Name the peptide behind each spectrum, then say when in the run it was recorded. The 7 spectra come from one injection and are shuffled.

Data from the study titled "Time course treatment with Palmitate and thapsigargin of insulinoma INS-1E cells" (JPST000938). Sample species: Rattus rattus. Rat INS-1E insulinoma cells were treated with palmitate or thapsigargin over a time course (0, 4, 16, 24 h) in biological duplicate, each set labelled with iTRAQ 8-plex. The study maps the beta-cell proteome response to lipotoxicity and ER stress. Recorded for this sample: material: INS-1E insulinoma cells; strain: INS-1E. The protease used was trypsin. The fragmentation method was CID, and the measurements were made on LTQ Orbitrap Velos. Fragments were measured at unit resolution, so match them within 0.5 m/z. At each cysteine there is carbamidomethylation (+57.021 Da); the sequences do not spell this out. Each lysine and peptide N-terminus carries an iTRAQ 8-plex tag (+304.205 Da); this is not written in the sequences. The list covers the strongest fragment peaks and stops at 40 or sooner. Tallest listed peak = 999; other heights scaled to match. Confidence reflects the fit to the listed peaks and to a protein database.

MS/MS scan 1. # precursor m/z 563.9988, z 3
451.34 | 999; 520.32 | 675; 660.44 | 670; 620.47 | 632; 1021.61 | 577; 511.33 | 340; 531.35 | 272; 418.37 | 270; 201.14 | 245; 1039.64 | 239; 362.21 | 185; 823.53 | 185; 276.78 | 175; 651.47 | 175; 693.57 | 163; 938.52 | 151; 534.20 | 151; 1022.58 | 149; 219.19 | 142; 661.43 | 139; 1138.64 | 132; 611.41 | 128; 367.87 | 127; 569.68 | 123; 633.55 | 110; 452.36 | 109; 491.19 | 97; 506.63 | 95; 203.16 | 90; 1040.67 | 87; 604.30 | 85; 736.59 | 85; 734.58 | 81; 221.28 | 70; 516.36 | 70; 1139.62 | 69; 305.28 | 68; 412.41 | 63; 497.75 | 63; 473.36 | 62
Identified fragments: y1 +K = 451.34 | y2²⁺ +T = 276.78 | y3 +V = 651.47 | b1 +L = 418.37 | b2 +L = 531.35 | b3 +E = 660.44 | b4 +Y = 823.53 | b4²⁺ = 412.41 | b5 +D = 938.52 | b6 +T = 1039.64 | b6²⁺ = 520.32 | b7 +V = 1138.64 | b7²⁺ = 569.68 | b8²⁺ +T = 620.47 | y4-H2O²⁺ = 367.87 | b6-H2O = 1021.61 | b6-H2O²⁺ = 511.33 | b8-H2O²⁺ = 611.41 | y1 isotope = 452.36 | b3 isotope = 661.43 | b6-H2O isotope = 1022.58 | b6 isotope = 1040.67 | b7 isotope = 1139.62
Peptide: LLEYDTVTK (secure)
Elution time: 49.2 minutes

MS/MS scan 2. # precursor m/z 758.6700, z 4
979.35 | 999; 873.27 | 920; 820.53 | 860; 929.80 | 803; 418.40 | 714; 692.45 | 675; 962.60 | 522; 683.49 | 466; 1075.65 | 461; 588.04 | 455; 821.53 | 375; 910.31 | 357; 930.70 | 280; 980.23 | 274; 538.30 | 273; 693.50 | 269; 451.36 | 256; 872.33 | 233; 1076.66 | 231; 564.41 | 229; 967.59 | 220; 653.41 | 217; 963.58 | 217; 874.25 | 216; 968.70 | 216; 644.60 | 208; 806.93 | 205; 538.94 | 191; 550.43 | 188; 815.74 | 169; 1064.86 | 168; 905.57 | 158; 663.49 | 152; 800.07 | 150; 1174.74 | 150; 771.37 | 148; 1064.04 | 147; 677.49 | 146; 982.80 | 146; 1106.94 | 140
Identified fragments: y3 +EFR = 451.36 | y4 +L = 564.41 | y6 +GA = 692.45 | y7 +Q = 820.53 | y8 +F = 967.59 | y11²⁺ +EKT = 815.74 | y12²⁺ +D = 873.27 | y13²⁺ +L = 929.80 | y14²⁺ +V = 979.35 | y14³⁺ = 653.41 | y16²⁺ +GI = 1064.04 | b1 +L = 418.40 | b5 = 905.57 | b6 +G = 962.60 | b7 +I = 1075.65 | b8 +V = 1174.74 | b8²⁺ = 588.04 | b12²⁺ = 982.80 | b14²⁺ +TF = 1106.94 | b9²⁺ or b3-H2O = 644.60 | y6 isotope = 693.50 | y7 isotope = 821.53 | b6 isotope = 963.58 | b7 isotope = 1076.66
Peptide: LPFNEGIVLDEKTFQGALEFR (secure)
Elution time: 63.1 minutes

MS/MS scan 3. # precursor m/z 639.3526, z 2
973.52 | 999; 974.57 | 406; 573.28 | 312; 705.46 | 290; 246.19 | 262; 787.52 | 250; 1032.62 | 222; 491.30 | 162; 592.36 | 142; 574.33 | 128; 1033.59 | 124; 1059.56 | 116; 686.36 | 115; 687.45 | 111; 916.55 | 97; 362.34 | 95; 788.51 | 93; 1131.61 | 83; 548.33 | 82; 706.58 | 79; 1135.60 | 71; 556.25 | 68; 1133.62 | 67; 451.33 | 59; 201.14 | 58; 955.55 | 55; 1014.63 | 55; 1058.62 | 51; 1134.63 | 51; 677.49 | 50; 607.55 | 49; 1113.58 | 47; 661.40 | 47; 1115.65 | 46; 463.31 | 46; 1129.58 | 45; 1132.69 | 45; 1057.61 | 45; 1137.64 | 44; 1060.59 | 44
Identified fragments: y2 +AR = 246.19 | y5 +PTE = 573.28 | y6 +L = 686.36 | y7 +T = 787.52 | y8 +E = 916.55 | b1 +G = 362.34 | b2 +E = 491.30 | b3 +T = 592.36 | b4 +L = 705.46 | b7 +PTE = 1032.62 | y5-NH3 = 556.25 | b7-H2O = 1014.63 | a2 = 463.31 | a4 = 677.49 | b4 isotope = 706.58 | y7 isotope = 788.51 | b7 isotope = 1033.59
Peptide: GETLPTEAR (secure)
Elution time: 29.0 minutes

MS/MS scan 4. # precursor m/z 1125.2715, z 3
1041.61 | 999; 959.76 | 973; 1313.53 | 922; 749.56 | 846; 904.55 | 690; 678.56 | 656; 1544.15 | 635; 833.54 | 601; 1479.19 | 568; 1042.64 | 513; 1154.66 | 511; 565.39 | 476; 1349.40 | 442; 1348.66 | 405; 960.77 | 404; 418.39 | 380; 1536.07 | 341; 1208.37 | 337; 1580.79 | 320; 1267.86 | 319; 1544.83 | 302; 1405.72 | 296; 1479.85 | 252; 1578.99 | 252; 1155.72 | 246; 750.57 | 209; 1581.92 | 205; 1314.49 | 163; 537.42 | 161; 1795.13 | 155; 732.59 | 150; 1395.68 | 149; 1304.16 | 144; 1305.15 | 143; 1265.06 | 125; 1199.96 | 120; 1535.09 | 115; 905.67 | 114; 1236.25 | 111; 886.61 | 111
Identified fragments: y7 = 833.54 | y8 +A = 904.55 | y9 +H = 1041.61 | y10 +L = 1154.66 | y11 +L = 1267.86 | y12 +Q = 1395.68 | y14 +GQ = 1580.79 | y21²⁺ = 1208.37 | y22²⁺ +L = 1265.06 | y23²⁺ +P = 1313.53 | y24²⁺ +A = 1348.66 | y26²⁺ +FL = 1479.19 | b1 +L = 418.39 | b2 +F = 565.39 | b3 +L = 678.56 | b4 +A = 749.56 | b6 +PL = 959.76 | b25²⁺ = 1544.15 | y8-H2O = 886.61 | y23-H2O²⁺ = 1304.16 | b25-H2O²⁺ = 1535.09 | a2 = 537.42 | y6 or b4-NH3 = 732.59 | b4 isotope = 750.57 | y8 isotope = 905.67 | b6 isotope = 960.77 | y9 isotope = 1042.64 | y10 isotope = 1155.72 | y14 isotope = 1581.92
Peptide: LFLAPLPCTEFSLGQQLLHATAEEDLR (probable)
Elution time: 68.9 minutes

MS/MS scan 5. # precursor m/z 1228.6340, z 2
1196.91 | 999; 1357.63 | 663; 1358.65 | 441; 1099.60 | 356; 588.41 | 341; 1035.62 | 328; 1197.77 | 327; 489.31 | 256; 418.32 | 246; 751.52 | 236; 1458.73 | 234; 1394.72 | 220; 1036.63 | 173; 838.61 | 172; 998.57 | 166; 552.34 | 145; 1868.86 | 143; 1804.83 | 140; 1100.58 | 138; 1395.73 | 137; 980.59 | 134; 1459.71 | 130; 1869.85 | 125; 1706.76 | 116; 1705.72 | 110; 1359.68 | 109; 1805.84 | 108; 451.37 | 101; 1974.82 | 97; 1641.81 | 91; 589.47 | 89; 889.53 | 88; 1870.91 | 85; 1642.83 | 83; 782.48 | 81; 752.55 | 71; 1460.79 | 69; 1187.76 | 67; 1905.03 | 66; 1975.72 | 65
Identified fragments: y1 +K = 451.37 | y2 +T = 552.34 | y4 +TE = 782.48 | y7 +GM[Oxidation]I = 1099.60 | y10 +PFD = 1458.73 | y12 +SC = 1705.72 | y13 +Y = 1868.86 | b1 +I = 418.32 | b2 +A = 489.31 | b3 +V = 588.41 | b4 +Y = 751.52 | b5 +S = 838.61 | b6 +C = 998.57 | b9 +PFD = 1357.63 | b14 = 1905.03 | b6-H2O = 980.59 | b3 isotope = 589.47 | b4 isotope = 752.55 | y7 isotope = 1100.58 | b9 isotope = 1358.65 | y10 isotope = 1459.71 | y12 isotope = 1706.76 | y13 isotope = 1869.85
Peptide: IAVYSCPFDGM[Oxidation]ITETK (secure)
Elution time: 51.9 minutes

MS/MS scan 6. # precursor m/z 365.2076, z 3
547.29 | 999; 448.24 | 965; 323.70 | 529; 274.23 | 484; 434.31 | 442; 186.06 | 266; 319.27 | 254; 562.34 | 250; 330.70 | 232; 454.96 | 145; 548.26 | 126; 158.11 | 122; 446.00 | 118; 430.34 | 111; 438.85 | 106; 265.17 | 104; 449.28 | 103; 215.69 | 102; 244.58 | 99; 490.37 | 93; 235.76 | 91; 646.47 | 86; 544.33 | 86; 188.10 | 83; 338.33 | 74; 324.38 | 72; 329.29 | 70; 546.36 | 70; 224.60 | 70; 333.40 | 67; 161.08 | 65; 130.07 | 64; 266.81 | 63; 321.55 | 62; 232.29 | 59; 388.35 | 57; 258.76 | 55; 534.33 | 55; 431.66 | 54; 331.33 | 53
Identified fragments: y2 +GR = 232.29 | y3 +S = 319.27 | y4 +E = 448.24 | y4²⁺ = 224.60 | y5 +V = 547.29 | y5²⁺ = 274.23 | y6²⁺ +I = 330.70 | b1 +E = 434.31 | b3 +IV = 646.47 | b3²⁺ = 323.70 | b4²⁺ +E = 388.35 | y1-NH3 = 158.11 | y4-H2O²⁺ = 215.69 | y4 isotope = 449.28 | y5 isotope = 548.26
Peptide: EIVESGR (secure)
Elution time: 23.8 minutes

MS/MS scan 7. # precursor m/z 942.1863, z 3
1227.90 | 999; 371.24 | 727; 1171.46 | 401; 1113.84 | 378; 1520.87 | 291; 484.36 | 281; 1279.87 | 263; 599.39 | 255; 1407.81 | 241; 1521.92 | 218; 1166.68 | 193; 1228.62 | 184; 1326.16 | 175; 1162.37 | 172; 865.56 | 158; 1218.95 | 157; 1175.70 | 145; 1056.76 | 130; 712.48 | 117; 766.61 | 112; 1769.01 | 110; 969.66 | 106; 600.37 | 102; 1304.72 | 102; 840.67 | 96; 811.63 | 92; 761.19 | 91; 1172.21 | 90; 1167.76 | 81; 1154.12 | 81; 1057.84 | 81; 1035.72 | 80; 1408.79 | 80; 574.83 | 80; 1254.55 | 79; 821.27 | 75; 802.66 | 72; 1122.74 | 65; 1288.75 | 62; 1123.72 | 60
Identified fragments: y3 +PVR = 371.24 | y4 +L = 484.36 | y5 +D = 599.39 | y6 +L = 712.48 | y7 +Q = 840.67 | y8 +E = 969.66 | y11 +TM[Oxidation]S = 1304.72 | b4 = 766.61 | b5 +V = 865.56 | b8 +STL = 1166.68 | b9 +L = 1279.87 | b10 +Q = 1407.81 | b11 +I = 1520.87 | b11²⁺ = 761.19 | b12²⁺ +T = 811.63 | b13 +M[Oxidation] = 1769.01 | b17²⁺ = 1113.84 | b18²⁺ +D = 1171.46 | b19²⁺ +L = 1227.90 | b21²⁺ +PV = 1326.16 | y14-H2O²⁺ = 821.27 | b7-H2O = 1035.72 | b12-H2O²⁺ = 802.66 | b18-H2O²⁺ = 1162.37 | b19-H2O²⁺ = 1218.95 | y9 or b16²⁺ = 1056.76 | y5 isotope = 600.37 | b8 isotope = 1167.76 | b10 isotope = 1408.79 | b11 isotope = 1521.92
Peptide: SLNFVSTLLQITM[Oxidation]SEQLDLPVR (secure)
Elution time: 74.5 minutes